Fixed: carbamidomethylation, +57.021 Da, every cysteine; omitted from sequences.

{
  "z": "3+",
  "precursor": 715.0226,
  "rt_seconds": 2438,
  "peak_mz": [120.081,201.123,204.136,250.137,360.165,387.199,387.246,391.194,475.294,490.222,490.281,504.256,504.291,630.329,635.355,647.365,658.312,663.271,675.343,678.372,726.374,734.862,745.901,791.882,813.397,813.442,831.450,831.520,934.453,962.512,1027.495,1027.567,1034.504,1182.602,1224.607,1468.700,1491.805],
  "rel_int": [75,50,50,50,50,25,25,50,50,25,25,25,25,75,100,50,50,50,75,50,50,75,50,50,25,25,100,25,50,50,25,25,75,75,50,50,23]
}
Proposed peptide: IYNVANPFDFMENISLAGK [99%]
PTMs: none | Molecular formula: C98H147N23O29S | Monoisotopic mass: 2142.0456 Da | Mass error: +0.2 ppm | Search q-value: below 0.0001 | Observed mass: 2142.046 Da | Order taken from the database: I1-N3, V4-A5, P7-F8, E12-I14, S15-A17, G18-K19
Assignments:
120.08: imm. F
201.12: int. IS
204.14: y2
391.19: b3
475.29: y5
658.31: b6-NH3
675.34: b6
734.86: y13 2+
791.88: y14 2+
813.44: y8-H2O
831.45: y8
962.51: y9
1034.50: b9
1224.61: y11
1468.70: y13

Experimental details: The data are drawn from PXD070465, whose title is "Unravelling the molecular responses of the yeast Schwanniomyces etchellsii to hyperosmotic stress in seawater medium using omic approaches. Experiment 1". Conditions of this sample: organism: Schwanniomyces etchellsii; strain: CECT 11406; material: yeast cells. The sample was digested using trypsin. MS used: TripleTOF 6600+.